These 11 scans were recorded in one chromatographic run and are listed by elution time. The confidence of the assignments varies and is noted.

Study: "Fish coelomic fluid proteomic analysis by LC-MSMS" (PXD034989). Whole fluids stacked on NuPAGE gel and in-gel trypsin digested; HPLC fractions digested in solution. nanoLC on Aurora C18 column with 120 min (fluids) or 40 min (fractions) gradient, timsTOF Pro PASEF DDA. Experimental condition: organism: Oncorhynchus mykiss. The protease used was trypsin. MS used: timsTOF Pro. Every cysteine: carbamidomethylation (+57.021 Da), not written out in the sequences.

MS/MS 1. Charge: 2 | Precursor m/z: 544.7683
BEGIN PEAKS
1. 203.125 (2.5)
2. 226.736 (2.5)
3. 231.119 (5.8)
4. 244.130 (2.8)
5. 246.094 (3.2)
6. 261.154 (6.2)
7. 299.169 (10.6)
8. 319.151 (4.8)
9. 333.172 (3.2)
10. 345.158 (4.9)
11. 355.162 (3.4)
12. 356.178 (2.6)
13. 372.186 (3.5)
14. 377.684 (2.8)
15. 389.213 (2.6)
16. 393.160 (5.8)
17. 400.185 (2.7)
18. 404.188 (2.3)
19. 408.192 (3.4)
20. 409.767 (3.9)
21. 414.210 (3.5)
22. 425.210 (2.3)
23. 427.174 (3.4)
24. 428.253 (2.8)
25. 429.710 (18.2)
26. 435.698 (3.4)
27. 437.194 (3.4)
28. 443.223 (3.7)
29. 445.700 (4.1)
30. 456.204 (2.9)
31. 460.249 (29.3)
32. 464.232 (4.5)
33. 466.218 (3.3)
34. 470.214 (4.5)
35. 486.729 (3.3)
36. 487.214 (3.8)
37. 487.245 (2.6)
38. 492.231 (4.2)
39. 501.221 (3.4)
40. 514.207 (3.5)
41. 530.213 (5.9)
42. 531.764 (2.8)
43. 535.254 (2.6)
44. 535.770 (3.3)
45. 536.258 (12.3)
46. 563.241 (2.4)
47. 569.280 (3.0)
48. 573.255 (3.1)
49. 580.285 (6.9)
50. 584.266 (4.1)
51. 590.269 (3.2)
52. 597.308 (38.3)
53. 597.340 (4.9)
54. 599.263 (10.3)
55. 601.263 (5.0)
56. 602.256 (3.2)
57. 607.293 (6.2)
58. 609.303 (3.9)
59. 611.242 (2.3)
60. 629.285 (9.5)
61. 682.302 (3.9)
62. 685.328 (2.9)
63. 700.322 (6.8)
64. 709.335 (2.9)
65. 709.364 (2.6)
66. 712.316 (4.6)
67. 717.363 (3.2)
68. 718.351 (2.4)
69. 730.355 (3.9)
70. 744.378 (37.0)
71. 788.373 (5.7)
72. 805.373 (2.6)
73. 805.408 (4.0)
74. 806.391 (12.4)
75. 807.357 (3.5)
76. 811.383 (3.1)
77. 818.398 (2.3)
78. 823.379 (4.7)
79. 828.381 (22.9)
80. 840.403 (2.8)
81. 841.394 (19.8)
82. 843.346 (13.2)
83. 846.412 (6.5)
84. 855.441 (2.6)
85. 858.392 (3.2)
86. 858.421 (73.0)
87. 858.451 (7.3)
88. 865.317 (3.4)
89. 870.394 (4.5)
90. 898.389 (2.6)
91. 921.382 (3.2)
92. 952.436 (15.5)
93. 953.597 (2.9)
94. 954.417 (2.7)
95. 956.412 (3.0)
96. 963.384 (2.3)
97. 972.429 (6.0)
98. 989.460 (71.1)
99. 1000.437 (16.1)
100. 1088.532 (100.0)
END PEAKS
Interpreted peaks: p 1088.532, y7 858.421, y8 989.460, y5 597.308, y6 744.378, y4 460.249, b7 828.381, y7-NH3 841.394, y7(2+) 429.710, p-NH3(2+) 536.258, b5 629.285, y5-NH3 580.285, b6 700.322, y2 261.154, y8-NH3 972.429, b2 231.119, internal MNF 393.160, b3 345.158, internal NFHA 470.214, a4 464.232, b4 492.231, y4-NH3 443.223, y3-NH3 372.186, y2-NH3 244.130, y3 389.213
Hits:
1. VMNFHAQNK (prob. 99%)
Modified residues: none; Mass error: -1.1 ppm; Matched intensity: 61%; Cleavages seen: 7 of 8; Protein match: Uncharacterized protein (LOC100135918, A0A8C7TXY1); Location: 59-67; Observed mass: 1087.522 Da

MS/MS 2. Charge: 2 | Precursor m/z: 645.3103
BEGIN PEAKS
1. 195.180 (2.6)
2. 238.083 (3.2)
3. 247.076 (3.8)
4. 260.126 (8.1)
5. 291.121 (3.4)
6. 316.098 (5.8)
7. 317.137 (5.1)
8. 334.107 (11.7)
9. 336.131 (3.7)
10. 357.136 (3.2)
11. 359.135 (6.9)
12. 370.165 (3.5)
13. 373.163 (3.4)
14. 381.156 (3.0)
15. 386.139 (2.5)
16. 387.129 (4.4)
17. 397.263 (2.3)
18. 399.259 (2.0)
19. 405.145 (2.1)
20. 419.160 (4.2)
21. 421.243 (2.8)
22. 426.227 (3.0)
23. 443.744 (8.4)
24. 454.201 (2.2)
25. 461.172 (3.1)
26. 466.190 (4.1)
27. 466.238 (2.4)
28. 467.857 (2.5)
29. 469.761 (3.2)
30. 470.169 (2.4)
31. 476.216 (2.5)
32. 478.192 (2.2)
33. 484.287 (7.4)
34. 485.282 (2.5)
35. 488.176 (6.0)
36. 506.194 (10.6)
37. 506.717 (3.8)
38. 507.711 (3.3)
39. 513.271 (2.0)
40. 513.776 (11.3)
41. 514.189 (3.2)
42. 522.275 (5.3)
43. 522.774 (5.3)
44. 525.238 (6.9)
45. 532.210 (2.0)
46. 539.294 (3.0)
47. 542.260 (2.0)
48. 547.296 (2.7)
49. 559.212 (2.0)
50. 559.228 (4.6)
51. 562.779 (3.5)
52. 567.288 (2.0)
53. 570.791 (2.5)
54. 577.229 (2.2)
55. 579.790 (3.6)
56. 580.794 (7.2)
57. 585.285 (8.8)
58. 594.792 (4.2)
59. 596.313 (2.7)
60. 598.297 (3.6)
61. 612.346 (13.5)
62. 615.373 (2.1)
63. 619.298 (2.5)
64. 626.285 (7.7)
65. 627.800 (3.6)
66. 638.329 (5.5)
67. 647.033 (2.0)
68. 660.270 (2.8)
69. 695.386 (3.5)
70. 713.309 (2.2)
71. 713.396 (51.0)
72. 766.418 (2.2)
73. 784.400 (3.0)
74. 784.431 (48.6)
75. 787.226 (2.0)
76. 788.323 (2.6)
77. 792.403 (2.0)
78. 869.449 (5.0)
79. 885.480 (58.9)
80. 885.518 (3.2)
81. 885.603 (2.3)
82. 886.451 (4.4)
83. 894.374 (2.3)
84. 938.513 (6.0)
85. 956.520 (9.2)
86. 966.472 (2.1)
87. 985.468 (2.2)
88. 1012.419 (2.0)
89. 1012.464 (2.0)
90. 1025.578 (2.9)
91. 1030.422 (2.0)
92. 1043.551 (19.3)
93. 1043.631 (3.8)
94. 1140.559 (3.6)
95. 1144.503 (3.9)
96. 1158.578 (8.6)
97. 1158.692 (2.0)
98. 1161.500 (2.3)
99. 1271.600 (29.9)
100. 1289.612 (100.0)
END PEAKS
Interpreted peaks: p 1289.612, y8 885.480, y6 713.396, y7 784.431, y10 1043.551, y5 612.346, b3 334.107, b5 506.194, y9 956.520, y11 1158.578, internal SAT 260.126, y4 484.287, b5-H2O 488.176, y9-H2O 938.513, b3-H2O 316.098, y10(2+) 13C 522.774, y10(2+) 522.275, b4-H2O 387.129, b2 247.076, b10-H2O(2+) 506.717, y11(2+) 579.790, y11-H2O 1140.559, y6-H2O 695.386, y9-H2O(2+) 469.761, b7-H2O 660.270, b8-H2O 788.323, y11-H2O(2+) 570.791, internal QSHI 466.238, b6 577.229, y7-H2O 766.418, b4 405.145, y10-H2O(2+) 513.271, b6-H2O 559.212, b10-H2O 1012.419, b10 1030.422
Hits:
1. MDSATATQSHIK (prob. 99%)
Modified residues: none; Mass error: -1.6 ppm; Matched intensity: 62%; Cleavages seen: 9 of 11; Observed mass: 1288.606 Da

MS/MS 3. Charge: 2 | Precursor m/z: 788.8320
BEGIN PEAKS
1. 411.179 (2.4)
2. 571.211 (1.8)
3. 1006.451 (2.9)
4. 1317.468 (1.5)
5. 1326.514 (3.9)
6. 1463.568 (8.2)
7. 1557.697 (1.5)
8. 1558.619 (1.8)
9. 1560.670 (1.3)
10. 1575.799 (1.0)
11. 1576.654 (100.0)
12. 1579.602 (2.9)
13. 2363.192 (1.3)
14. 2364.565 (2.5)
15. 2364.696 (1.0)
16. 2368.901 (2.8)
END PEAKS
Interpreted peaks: p 1576.654, y12 1463.568, y11 1326.514, y9 1006.451, b3 411.179, b4 571.211, b11 1317.468
Hits:
1. IHCCPEGSTCDIK (prob. 90%)
Modified residues: only the fixed ones; Mass error: +0.9 ppm; Matched intensity: 88%; Cleavages seen: 5 of 12; Observed mass: 1575.649 Da

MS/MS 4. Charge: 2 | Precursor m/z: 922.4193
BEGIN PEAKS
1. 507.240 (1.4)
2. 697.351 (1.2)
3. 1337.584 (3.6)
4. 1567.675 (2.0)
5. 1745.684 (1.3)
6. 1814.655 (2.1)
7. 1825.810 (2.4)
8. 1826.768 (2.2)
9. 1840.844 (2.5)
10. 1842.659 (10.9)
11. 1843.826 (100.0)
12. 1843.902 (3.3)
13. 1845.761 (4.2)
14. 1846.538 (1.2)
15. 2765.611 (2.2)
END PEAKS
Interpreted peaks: p 1843.826, y12 1337.584, y14 1567.675, b4 507.240
Hits:
1. YLETPGDDNEHAHFAK (prob. 60%)
2. none of these (prob. 40%)
Observed mass: 1842.824 Da

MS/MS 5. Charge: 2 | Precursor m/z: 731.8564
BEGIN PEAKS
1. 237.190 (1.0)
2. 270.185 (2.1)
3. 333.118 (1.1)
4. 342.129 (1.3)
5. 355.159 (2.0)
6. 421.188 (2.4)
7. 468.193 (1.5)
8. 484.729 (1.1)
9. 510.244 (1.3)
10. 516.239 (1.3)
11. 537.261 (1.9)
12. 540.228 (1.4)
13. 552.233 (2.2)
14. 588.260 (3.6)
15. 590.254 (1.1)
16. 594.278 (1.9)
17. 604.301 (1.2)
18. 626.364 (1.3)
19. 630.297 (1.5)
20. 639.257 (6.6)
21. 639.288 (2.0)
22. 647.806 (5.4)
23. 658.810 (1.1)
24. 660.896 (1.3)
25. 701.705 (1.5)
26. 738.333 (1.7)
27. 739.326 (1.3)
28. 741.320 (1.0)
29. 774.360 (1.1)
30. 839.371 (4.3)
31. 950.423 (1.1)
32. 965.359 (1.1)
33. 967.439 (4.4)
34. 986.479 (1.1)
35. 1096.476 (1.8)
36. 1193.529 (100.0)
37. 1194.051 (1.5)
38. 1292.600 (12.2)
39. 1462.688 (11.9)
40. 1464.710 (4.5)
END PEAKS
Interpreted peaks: y10 1193.529, y11 1292.600, y5 639.257, y8 967.439, y7 839.371, y10-H2O(2+) 588.260, y3 421.188, y4 552.233, b3 270.185, internal PEQ 355.159, y9 1096.476, y6 738.333, y9-NH3(2+) 540.228, y8-NH3 950.423
Hits:
1. AVVPEQTVSMNCK (prob. 99%)
Modified residues: only the fixed ones; Mass error: +1.8 ppm; Matched intensity: 74%; Cleavages seen: 9 of 12; Observed mass: 1461.698 Da

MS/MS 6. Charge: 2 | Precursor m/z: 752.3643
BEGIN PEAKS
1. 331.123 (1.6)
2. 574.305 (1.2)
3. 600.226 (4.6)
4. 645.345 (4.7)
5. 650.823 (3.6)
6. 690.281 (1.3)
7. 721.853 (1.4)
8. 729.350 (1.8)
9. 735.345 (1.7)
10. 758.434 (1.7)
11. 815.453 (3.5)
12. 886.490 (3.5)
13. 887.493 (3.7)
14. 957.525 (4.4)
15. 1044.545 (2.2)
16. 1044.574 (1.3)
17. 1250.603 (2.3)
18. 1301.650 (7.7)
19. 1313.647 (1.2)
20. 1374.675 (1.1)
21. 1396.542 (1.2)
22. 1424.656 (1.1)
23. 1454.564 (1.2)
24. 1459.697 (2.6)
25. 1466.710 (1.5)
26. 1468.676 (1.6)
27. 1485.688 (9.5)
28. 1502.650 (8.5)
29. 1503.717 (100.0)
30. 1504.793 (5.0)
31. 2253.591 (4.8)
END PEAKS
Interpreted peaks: p 1503.717, y5 645.345, b6-H2O 600.226, y9 957.525, y8 13C 887.493, y8 886.490, y7 815.453, y10 1044.545, y6 758.434, b3 331.123, y4 574.305, y13 1374.675
Hits:
1. (+42.01)-SSNESAAGIAHVYR (prob. 90%)
Modified residues: acetylation on the N-terminus; Mass error: +1.8 ppm; Matched intensity: 69%; Cleavages seen: 9 of 13; Observed mass: 1502.714 Da

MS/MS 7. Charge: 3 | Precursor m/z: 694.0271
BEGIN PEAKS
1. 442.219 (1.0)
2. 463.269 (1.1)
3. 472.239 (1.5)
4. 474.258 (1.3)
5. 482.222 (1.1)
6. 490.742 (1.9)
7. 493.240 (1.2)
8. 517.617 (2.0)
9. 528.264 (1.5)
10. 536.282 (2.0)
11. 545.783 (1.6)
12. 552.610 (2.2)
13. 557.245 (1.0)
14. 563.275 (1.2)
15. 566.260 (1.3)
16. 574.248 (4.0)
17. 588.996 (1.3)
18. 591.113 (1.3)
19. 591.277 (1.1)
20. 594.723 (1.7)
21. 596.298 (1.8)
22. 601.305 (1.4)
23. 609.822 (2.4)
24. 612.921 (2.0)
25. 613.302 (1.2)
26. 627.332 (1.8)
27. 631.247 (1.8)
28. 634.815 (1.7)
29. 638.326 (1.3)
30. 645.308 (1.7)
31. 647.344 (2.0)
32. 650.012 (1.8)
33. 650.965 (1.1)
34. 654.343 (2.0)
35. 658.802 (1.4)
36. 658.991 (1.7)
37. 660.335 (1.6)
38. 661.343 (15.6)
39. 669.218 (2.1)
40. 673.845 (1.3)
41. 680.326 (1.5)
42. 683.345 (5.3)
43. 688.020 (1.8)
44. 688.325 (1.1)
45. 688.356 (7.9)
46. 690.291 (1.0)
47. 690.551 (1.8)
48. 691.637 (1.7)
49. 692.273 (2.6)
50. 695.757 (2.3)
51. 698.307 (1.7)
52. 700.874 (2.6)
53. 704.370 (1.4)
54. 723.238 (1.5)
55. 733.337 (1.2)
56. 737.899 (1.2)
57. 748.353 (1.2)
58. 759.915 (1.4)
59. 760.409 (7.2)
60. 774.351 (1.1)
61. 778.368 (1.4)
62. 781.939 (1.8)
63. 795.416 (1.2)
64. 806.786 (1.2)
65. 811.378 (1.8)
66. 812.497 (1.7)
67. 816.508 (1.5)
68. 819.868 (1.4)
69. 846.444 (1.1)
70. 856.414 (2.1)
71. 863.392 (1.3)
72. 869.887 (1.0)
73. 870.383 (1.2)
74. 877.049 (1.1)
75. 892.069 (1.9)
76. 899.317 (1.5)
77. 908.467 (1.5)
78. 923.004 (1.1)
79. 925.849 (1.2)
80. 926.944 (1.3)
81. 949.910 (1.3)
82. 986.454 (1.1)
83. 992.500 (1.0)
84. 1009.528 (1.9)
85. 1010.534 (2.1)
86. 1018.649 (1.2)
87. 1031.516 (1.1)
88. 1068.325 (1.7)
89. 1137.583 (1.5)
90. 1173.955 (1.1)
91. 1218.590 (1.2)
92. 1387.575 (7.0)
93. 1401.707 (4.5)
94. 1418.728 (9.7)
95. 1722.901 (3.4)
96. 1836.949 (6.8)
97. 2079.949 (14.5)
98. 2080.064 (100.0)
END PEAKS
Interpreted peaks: p 2080.064, b12 1418.728, p-NH3(3+) 688.356, y16 1836.949, b12-NH3 1401.707, b5 574.248, y15 1722.901, b12-H2O(2+) 700.874, y9 13C 1010.534, b9(2+) 536.282, y9 1009.528, p-H2O(3+) 688.020, y6-NH3 645.308, b11(2+) 660.335, b8(2+) 472.239, y10 1137.583, b10-NH3(2+) 601.305, y5 563.275, b10 1218.590, y9-NH3 992.500
Hits:
1. DKNSEKQIQFTVVATSER (prob. 99%)
Modified residues: none; Mass error: -0.1 ppm; Matched intensity: 50%; Cleavages seen: 9 of 17; Observed mass: 2079.059 Da

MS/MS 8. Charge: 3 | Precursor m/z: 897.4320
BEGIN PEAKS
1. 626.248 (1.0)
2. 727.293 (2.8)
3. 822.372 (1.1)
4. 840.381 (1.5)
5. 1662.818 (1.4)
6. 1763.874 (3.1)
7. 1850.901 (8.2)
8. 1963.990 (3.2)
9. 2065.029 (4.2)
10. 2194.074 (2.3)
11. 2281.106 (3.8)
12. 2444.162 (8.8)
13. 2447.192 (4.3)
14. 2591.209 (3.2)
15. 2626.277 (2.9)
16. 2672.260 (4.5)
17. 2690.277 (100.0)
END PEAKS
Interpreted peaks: p 2690.277, y21 2444.162, y16 1850.901, y18 2065.029, y20 2281.106, y17 1963.990, y22 2591.209, y15 1763.874, b6 727.293, y19 2194.074, b7 840.381, y14 1662.818, b7-H2O 822.372, b5 626.248
Hits:
1. VM(+15.99)YSETISTDEPIEARPDSHIQR (prob. 90%)
Modified residues: oxidation on M2; Mass error: +3.3 ppm; Matched intensity: 93%; Cleavages seen: 9 of 22; Observed mass: 2689.274 Da

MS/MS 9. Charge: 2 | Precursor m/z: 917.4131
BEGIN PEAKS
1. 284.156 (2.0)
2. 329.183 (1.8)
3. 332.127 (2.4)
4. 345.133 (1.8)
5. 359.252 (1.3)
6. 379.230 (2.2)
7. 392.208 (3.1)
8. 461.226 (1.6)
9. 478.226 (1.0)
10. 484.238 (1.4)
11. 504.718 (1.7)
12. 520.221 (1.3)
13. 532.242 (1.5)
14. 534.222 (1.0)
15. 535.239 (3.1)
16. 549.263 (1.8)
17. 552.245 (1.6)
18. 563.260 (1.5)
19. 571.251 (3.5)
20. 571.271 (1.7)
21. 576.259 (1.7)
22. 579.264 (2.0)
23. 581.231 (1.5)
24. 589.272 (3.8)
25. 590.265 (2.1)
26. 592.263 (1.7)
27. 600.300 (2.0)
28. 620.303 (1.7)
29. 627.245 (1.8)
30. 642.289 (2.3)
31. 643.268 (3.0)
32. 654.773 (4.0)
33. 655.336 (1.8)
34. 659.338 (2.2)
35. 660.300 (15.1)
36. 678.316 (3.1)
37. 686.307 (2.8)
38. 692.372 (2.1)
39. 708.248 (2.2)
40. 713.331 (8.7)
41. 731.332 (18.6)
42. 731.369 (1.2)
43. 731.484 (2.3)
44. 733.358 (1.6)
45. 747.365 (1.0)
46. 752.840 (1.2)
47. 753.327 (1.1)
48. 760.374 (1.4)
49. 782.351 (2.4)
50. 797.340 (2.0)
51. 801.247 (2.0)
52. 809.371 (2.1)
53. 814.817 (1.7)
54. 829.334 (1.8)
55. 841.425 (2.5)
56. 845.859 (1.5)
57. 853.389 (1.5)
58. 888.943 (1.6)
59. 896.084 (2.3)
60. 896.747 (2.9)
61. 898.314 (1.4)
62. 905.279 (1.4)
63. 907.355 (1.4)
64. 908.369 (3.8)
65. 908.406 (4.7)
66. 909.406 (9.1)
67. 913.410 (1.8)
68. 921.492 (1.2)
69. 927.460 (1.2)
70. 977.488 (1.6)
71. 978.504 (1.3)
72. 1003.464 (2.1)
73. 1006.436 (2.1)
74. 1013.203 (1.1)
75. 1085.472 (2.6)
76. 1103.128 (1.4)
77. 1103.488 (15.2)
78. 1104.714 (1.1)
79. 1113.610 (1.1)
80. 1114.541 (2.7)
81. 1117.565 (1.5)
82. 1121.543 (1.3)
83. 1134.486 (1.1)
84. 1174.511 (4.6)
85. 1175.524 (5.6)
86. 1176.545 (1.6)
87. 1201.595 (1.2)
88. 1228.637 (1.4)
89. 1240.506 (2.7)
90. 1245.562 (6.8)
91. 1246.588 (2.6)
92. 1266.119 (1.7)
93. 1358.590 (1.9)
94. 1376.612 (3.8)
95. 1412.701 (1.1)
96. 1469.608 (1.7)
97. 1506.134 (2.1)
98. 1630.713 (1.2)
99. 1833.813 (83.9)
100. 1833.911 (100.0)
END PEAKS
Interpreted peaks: p 1833.813, b7 731.332, y10 1103.488, b6 660.300, b7-H2O 713.331, y12 1245.562, y11 13C 1175.524, p-H2O(2+) 908.406, y11 1174.511, b5 589.272, y13 1376.612, b5-H2O 571.251, b6-NH3 643.268, y10-H2O 1085.472, b6-H2O 642.289, y15(2+) 809.371, y9 1006.436, y13-H2O 1358.590, internal SLQ 329.183, y5 576.259, y10(2+) 552.245, y8 907.355, y14(2+) 752.840, b9 927.460, b15 1630.713
Hits:
1. ESLQMAAPVDDTDQEGK (prob. 99%)
Modified residues: none; Mass error: +1.0 ppm; Matched intensity: 45%; Cleavages seen: 10 of 16; Observed mass: 1832.812 Da

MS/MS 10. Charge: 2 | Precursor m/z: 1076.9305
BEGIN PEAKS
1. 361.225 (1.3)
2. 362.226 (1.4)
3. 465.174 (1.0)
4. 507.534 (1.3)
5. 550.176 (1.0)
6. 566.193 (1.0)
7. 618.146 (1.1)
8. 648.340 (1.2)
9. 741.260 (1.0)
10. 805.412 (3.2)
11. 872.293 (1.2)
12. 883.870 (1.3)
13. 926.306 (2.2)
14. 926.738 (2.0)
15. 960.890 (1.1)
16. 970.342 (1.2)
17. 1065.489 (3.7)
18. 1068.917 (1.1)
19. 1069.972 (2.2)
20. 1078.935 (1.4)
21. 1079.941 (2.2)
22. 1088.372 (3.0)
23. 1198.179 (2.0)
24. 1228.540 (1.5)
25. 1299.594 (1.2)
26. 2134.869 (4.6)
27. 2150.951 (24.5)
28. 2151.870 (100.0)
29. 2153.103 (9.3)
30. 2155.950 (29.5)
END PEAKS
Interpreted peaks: y9 1065.489, y7 805.412, b9 1088.372, y10 1228.540, y3 361.225, y11 1299.594
Hits:
1. SEEDYDDAYMESEDIVSR (prob. 90%)
Modified residues: none; Mass error: +1.8 ppm; Matched intensity: 7%; Cleavages seen: 5 of 17; Observed mass: 2151.846 Da

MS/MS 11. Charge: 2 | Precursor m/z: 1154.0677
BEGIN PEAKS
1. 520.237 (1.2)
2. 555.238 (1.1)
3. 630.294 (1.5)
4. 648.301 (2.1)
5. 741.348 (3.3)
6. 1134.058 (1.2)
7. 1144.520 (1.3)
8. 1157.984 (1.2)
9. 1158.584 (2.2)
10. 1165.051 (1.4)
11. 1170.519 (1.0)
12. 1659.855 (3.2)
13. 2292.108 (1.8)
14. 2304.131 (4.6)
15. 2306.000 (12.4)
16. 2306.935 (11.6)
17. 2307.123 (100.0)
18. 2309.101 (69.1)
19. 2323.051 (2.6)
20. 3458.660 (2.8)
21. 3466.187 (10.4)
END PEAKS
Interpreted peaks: p 2307.123, y14 1659.855, b6 648.301, b6-H2O 630.294, b5 520.237
Hits:
1. AVDFSQPQEAETQINNFIQK (prob. 60%)
2. none of these (prob. 40%)
Observed mass: 2306.121 Da